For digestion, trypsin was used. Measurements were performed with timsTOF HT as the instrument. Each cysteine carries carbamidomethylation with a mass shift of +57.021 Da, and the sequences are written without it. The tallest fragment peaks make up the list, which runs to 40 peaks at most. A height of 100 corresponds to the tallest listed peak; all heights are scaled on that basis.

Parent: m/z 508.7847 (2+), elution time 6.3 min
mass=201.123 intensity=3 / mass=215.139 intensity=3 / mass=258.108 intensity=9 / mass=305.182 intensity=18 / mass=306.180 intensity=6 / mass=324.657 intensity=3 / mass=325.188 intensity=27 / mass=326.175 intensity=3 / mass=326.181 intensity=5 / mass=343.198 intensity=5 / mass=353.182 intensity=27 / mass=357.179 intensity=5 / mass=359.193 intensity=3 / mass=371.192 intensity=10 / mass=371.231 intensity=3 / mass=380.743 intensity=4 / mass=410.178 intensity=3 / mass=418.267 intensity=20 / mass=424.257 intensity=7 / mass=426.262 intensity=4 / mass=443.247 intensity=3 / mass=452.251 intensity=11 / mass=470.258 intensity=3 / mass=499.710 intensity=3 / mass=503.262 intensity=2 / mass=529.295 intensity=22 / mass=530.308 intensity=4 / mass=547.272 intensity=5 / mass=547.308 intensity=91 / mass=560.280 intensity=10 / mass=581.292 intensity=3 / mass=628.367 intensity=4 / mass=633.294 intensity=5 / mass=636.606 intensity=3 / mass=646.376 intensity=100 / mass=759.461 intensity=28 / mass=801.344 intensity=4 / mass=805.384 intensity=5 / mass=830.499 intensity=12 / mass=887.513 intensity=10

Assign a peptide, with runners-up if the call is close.
EGALVELTGK
Match probability: 99%

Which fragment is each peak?
215.14 = internal LT | 258.11 = b3 | 305.18 = y3 | 343.20 = a4 | 353.18 = b4-H2O | 371.19 = b4 | 371.23 = y7-H2O(2+) | 418.27 = y4 | 443.25 = internal VELT | 452.25 = b5-H2O | 470.26 = b5 | 529.30 = y5-H2O | 547.31 = y5 | 581.29 = b6-H2O | 628.37 = y6-H2O | 646.38 = y6 | 759.46 = y7 | 830.50 = y8 | 887.51 = y9

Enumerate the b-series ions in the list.
b3, b4 and b5.

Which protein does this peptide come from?
Extracellular solute-binding protein family 1 (Cthe_1020, A3DE73), residues 124 to 133.

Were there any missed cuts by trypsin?
It has none.

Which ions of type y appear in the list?
y3, y4, y5, y6, y7, y8 and y9.